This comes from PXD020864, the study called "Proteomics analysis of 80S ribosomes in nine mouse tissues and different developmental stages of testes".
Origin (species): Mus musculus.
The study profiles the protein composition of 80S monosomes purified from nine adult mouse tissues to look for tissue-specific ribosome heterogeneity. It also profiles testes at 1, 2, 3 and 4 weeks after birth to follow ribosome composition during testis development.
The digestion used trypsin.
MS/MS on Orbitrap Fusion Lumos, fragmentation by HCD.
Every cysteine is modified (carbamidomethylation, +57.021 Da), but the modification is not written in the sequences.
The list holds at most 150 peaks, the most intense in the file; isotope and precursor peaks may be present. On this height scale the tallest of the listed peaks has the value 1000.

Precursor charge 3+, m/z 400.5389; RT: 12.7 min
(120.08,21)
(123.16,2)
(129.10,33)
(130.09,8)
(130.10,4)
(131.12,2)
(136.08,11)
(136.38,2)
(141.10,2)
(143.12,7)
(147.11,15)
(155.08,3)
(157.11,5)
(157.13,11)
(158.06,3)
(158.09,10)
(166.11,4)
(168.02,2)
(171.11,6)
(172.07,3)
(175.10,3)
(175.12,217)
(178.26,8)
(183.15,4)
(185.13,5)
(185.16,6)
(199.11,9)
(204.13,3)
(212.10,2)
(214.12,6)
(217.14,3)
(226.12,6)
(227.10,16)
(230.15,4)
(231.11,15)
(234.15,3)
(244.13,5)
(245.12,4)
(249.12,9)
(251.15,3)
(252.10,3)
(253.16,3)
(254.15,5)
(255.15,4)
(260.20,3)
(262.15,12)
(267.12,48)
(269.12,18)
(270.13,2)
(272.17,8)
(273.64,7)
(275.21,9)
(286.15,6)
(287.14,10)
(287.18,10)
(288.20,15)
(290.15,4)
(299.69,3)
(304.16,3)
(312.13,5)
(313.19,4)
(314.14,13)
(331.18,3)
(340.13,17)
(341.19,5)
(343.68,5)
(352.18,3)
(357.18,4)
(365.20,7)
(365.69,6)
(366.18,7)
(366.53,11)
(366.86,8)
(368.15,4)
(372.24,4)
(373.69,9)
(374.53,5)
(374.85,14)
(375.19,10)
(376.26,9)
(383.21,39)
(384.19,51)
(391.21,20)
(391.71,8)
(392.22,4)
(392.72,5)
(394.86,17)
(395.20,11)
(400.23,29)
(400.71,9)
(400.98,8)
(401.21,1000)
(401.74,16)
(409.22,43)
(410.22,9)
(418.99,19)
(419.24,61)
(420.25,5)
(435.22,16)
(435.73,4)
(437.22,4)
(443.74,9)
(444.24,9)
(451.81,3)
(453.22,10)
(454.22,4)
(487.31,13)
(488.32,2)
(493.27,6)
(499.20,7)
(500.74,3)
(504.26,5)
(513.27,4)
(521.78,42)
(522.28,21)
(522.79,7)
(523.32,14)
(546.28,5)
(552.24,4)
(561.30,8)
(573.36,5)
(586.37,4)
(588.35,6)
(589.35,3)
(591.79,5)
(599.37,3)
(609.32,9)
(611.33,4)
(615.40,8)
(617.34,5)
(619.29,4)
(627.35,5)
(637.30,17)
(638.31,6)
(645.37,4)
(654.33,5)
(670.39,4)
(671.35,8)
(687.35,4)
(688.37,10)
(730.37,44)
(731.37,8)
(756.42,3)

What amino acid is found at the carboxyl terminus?
R, that is, arginine.

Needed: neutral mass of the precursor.
The value is 1198.595 Da, the product of (m/z − 1.00728) and 3.

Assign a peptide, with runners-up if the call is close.
1) [+43.0058]-NGVRPSHFSR (0.90)

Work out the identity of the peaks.
175.12 = y1, 262.15 = y2, 409.22 = y3, 546.28 = y4, 273.64 = y4^2+, 730.37 = y6, 365.69 = y6^2+, 443.74 = y7^2+, 493.27 = y8^2+, 521.78 = y9^2+, 158.06 = b1, 314.14 = b3, 654.33 = b6, 157.11 = y1-H2O, 158.09 = y1-NH3, 245.12 = y2-NH3, 391.21 = y3-H2O, 357.18 = y6-NH3^2+, 435.22 = y7-NH3^2+, 513.27 = y9-NH3^2+, 453.22 = b4-NH3, 637.30 = b6-NH3, 286.15 = a3, 394.86 = p-NH3^3+, 120.08 = imm F, 392.22 = y3-H2O M+1, 395.20 = p-NH3^3+ M+1, 410.22 = y3 M+1, 435.73 = y7-NH3^2+ M+1, 444.24 = y7^2+ M+1, 454.22 = b4-NH3 M+1, 522.28 = y9^2+ M+1, 522.79 = y9^2+ M+2, 638.31 = b6-NH3 M+1, 731.37 = y6 M+1

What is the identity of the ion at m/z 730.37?
m/z 730.37 is y6: the last 6 residues (PSHFSR), charge 1+.